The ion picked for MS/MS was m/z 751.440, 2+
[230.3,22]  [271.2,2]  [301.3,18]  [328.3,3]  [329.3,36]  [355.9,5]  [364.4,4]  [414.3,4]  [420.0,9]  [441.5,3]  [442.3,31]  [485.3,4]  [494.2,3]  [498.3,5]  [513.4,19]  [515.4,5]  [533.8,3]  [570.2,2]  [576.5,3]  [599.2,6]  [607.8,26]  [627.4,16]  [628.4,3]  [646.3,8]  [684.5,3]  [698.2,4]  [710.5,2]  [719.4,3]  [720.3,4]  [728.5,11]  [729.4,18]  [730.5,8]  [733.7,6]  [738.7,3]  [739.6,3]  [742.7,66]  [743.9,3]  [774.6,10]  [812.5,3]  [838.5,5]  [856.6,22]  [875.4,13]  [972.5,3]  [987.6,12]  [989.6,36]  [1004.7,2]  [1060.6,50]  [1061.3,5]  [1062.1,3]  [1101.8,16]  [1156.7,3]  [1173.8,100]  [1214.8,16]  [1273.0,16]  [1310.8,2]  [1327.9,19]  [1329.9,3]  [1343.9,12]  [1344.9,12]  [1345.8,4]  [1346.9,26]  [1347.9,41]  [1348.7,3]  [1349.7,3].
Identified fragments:
y_4	515.4
y_5 +M	646.3
y_6 +Q	774.6
y_7 +T	875.4
y_8 +N	989.6
y_9 +A	1060.6
y_10 +L	1173.8
b_1 +(+229.16)-V	329.3
b_2 +L	442.3
b_3 +A	513.4
b_4 +N	627.4
b_5 +T	728.5
b_6 +Q	856.6
b_7 +M	987.6
b_8 +N	1101.8
b_9 +L	1214.8
b_10 +L	1327.9
y_2-NH3	271.2
y_4-NH3	498.3
y_8-NH3	972.5
y_10-NH3	1156.7
b_5-H2O	710.5
b_6-H2O	838.5
b_10-NH3	1310.8
a_1	301.3
a_2	414.3
a_3	485.3
p-H2O++	742.7
Candidate: (+229.16)-VLANTQMNLLR - 99%
Bonds covered: 10 of 10
Source protein: 60S ribosomal protein L3 (PAPYR_9099, A0ABQ8UBZ4)
Protein positions: 155-165
Residues whose order the peaks leave open: none

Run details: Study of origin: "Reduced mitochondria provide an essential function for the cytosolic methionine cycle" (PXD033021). Sampled organism(s): Paratrimastix pyriformis. Protease used: trypsin. Fragmentation: CID; instrument: Orbitrap Fusion. Low-resolution MS/MS; allow 0.5 m/z on fragment masses.